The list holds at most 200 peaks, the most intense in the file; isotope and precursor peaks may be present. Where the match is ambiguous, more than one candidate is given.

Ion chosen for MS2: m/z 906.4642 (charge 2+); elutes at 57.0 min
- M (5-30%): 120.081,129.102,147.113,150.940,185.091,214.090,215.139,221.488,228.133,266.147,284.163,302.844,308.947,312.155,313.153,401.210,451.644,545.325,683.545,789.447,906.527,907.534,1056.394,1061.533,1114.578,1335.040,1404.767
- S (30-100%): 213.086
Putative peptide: PDVPDVQGTNPFGVLEK - fairly high, 90%
Error: +2.1 ppm; Specificity: one end was not made by the enzyme; Order taken from the database: P1-D2, P4-N10, P11-F12, G13-E16
What each peak is:
120.081 immonium F
129.102 y1-18
147.113 y1
185.091 a2
213.086 b2
214.090 b2 M+1
228.133 int(VQ)
284.163 a3
312.155 b3
545.325 y5
789.447 y7

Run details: The sample: material: conidial surface peptides (trypsin shaving); medium: potato dextrose agar. The protease used was trypsin. Instrument of acquisition: Q Exactive HF.